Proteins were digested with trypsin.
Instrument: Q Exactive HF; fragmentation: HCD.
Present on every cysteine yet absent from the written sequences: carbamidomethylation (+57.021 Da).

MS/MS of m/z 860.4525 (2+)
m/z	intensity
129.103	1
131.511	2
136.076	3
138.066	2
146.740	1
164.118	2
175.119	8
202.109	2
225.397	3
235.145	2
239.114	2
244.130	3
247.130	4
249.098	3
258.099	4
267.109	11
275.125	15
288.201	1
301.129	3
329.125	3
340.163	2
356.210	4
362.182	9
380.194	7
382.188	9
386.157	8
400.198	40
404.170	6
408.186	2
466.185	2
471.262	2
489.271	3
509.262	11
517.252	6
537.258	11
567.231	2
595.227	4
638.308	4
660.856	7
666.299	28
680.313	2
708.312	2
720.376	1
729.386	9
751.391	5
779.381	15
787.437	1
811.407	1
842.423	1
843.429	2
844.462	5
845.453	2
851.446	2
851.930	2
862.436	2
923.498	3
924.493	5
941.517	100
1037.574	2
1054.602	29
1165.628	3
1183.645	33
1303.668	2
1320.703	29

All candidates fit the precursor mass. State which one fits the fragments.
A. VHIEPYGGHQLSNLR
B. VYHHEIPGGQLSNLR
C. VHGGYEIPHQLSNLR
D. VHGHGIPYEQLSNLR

Best fit: B
Matched b and y ions per candidate: 4 for A, 15 for B, 3 for C and 3 for D.

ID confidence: 0.99
Fragment matches: 136.076 imm. Y | 175.119 y1 | 235.145 a2 | 239.114 internal HE-CO | 247.130 internal HH-CO | 249.098 internal HE-H2O | 267.109 internal HE | 275.125 internal HH | 288.201 y2 | 301.129 internal YH | 340.163 internal PGGQ | 362.182 internal HEI-H2O | 380.194 internal HEI | 382.188 b3-H2O | 386.157 internal HHE-H2O | 400.198 b3 | 404.170 internal HHE | 471.262 y9 2+ | 509.262 a4 | 517.252 internal HHEI | 537.258 b4 | 567.231 internal YHHE | 638.308 a5 | 660.856 y12 2+ | 666.299 b5 | 720.376 y13-H2O 2+ | 729.386 y13 2+ | 751.391 a6 | 779.381 b6 | 787.437 y7 | 844.462 y8 | 851.446 parent-H2O 2+ | 851.930 parent-NH3 2+ | 923.498 y9-H2O | 924.493 y9-NH3 | 941.517 y9 | 1037.574 y10-NH3 | 1054.602 y10 | 1165.628 y11-H2O | 1183.645 y11 | 1303.668 y12-NH3 | 1320.703 y12